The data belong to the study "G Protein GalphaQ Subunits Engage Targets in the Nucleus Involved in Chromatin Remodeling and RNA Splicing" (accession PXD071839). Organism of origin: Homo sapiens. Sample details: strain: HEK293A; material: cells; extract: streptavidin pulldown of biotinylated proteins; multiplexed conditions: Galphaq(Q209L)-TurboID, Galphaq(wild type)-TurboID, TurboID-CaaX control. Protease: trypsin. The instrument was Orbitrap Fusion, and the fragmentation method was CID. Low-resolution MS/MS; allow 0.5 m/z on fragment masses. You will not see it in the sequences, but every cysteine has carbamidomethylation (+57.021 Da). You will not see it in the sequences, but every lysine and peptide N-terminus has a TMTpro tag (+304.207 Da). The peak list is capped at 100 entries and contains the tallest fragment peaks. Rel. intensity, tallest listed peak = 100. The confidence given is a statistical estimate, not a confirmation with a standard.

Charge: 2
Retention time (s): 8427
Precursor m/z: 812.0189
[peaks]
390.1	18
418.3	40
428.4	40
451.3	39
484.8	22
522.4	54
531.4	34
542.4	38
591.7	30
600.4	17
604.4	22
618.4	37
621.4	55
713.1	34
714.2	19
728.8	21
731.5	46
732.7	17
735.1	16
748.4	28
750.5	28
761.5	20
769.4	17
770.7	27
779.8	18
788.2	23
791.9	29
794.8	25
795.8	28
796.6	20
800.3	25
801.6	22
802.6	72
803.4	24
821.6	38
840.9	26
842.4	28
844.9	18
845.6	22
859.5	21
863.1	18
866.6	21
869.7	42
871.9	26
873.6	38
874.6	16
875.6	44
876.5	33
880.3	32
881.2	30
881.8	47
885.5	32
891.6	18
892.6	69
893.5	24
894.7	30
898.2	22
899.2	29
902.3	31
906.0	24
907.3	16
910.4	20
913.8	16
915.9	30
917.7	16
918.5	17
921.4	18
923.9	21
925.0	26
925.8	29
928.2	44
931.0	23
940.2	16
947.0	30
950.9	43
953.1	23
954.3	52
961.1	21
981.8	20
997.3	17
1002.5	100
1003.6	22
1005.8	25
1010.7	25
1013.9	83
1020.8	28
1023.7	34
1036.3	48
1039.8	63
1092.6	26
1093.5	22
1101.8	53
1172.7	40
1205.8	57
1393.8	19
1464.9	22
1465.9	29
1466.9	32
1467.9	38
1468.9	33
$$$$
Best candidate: ILSIAAEVAK
Match confidence: 99%
Other contenders: none found
Mass error: -1.9 ppm; Share of listed intensity explained: 32%; Cleavages seen: 9 of 9; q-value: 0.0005; Protein's organism: Homo sapiens; Measured neutral mass: 1622.023 Da
Interpreted peaks: {"b1": 418.3, "y1": 451.3, "y2": 522.4, "b2": 531.4, "b3-H2O": 600.4, "y3-NH3": 604.4, "b3": 618.4, "y3": 621.4, "b4": 731.5, "y4": 750.5, "b5": 802.6, "y5": 821.6, "a6": 845.6, "b6": 873.6, "b6 iso1": 874.6, "y6": 892.6, "y6 iso1": 893.5, "b7": 1002.5, "b7 iso1": 1003.6, "y7": 1005.8, "y8": 1092.6, "y8 iso1": 1093.5, "b8": 1101.8, "b9": 1172.7, "y9": 1205.8}